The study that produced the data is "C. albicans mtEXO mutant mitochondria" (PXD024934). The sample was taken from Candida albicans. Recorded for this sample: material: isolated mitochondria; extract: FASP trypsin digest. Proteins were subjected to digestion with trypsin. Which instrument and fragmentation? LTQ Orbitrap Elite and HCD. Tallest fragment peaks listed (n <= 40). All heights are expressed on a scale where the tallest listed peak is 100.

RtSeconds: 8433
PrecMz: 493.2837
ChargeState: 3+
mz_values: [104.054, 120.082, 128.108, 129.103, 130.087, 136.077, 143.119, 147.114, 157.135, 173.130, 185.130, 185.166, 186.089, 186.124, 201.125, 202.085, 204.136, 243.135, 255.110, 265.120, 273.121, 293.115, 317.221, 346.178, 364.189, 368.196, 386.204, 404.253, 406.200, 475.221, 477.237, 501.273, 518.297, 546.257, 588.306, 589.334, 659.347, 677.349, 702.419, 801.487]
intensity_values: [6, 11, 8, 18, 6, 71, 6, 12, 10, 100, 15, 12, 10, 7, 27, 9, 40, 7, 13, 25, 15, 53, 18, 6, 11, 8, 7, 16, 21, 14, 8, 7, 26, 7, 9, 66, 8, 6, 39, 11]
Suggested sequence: SIYELAVIANSLGK, probability 99%
Modifications: none | Calculated monoisotopic mass: 1476.8188 Da | Mass error: +7.1 ppm | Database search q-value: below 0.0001 | Protein: Protein kinase (ABC1, A0A1D8PCI9) | Protein's organism: Candida albicans | Neutral mass: 1476.829 Da
Fragment assignments: {"147.114": "y1 +K", "204.136": "y2 +G", "317.221": "y3 +L", "404.253": "y4 +S", "518.297": "y5 +N", "589.334": "y6 +A", "702.419": "y7 +I", "801.487": "y8 +V", "201.125": "b2 +SI", "364.189": "b3 +Y", "677.349": "b6 +ELA", "129.103": "y1-H2O", "130.087": "y1-NH3", "186.124": "y2-H2O", "501.273": "y5-NH3", "346.178": "b3-H2O", "475.221": "b4-H2O", "588.306": "b5-H2O", "659.347": "b6-H2O", "173.130": "a2", "157.135": "LA-CO internal", "185.130": "LA internal", "186.089": "AN internal", "202.085": "NS internal", "243.135": "EL internal", "255.110": "ANS-H2O internal", "265.120": "YE-CO internal", "273.121": "ANS internal", "293.115": "YE internal", "386.204": "IANS internal", "406.200": "IYE internal", "477.237": "YELA internal", "136.077": "Y immonium"}